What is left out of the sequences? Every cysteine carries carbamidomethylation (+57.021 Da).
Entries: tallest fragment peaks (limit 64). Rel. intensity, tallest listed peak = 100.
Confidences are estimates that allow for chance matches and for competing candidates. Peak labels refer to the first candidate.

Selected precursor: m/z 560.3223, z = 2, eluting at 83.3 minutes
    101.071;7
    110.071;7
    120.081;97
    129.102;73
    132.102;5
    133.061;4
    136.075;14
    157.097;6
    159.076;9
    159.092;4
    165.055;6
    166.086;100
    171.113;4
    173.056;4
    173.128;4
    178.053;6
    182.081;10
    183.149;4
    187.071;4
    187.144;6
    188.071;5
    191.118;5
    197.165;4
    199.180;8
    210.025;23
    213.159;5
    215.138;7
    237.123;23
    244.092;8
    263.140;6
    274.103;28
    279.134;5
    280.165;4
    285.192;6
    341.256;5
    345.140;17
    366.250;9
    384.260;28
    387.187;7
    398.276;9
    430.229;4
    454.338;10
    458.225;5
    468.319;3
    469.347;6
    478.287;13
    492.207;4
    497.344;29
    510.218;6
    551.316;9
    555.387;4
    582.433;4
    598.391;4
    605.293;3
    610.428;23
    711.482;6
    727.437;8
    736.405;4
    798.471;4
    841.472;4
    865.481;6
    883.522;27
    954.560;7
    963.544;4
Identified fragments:
y1 +F	166.086
y2 +A	237.123
y5 +TGD	510.218
y9	963.544
b2 +GV	157.097
b3 +K	285.192
b4 +V	384.260
b5 +I	497.344
b6 +I	610.428
b9 +TGD	883.522
b10 +A	954.560
y5-H2O	492.207
y6-H2O	605.293
b4-H2O	366.250
a2	129.102
a5	469.347
a6	582.433
precursor-H2O++	551.316
TG internal	159.076
GD internal	173.056
DA internal	187.071
IT-CO internal	187.144
VI internal	213.159
IT internal	215.138
GDA internal	244.092
TGD internal	274.103
KVI internal	341.256
TGDA internal	345.140
ITGD internal	387.187
KVII internal	454.338
imm. F	120.081
What it could be:
1. GVKVIITGDAF [0.99]
Elemental formula: C52H86N12O15 | Cleavages seen: 7 of 10 | Precursor neutral mass: 1118.630 Da

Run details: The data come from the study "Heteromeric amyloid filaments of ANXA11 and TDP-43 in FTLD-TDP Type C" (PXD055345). The sample was prepared from Homo sapiens. Sample details: material: prefrontal cortex, sarkosyl-insoluble filament extract; clinical group: FTLD-TDP type C; extract: sarkosyl-insoluble, chymotrypsin digest; fraction: 4. Peptides were generated by digestion with chymotrypsin. Fragmentation was carried out by HCD, with Q Exactive Plus as the instrument.